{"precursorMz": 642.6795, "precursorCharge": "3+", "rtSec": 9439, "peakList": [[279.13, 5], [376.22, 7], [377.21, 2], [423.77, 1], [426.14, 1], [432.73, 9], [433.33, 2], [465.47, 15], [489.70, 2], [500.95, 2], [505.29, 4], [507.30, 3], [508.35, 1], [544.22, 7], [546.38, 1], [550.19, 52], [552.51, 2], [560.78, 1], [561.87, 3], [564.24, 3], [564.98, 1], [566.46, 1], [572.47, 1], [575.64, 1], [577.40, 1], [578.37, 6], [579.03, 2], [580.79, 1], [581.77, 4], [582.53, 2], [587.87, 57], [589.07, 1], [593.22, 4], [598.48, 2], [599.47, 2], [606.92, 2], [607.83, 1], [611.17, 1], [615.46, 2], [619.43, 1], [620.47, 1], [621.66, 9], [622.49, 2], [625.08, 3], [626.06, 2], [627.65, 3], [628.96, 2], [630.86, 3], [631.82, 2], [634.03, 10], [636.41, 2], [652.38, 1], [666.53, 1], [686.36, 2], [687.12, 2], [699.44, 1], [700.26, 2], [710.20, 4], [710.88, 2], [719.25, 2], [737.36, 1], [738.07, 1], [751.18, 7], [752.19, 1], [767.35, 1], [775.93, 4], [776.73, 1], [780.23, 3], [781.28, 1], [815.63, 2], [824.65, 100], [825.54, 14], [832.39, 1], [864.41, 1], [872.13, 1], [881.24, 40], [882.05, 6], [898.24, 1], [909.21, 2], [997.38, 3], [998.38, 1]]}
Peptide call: [TMT6plex]-LK[TMT6plex]TQPTDEEM[Oxidation]LF, probability 99%
Molecular formula: C80[13C]8H142N16[15N]2O27S
Precursor mass error: -2.8 ppm
Bond coverage: 6 of 11
Species: Rattus norvegicus
Neutral mass: 1925.017 Da
Peptide ends: one end was not made by the enzyme
Residues the ladder does not order: L1-Q4, P5-D7
What each peak is: y2 (279.13), y8 (997.38), b4^2 (465.47), b7^2 (621.66), b8^2 (686.36), b9^2 (751.18), b10^2 (824.65), b11^2 (881.24), y8+i (998.38)

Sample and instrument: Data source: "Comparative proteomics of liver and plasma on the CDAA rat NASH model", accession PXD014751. Sampled organism(s): Rattus norvegicus. The sample: strain: Han Wistar (RjHan:WI); time: 12 weeks on diet; diet: CDAA and CSAA animals mixed in one TMT plex. The proteins were cleaved with trypsin. The measurements used Orbitrap Fusion Lumos as the mass spectrometer and CID for fragmentation. Fragments were measured at unit resolution, so match them within 0.5 m/z.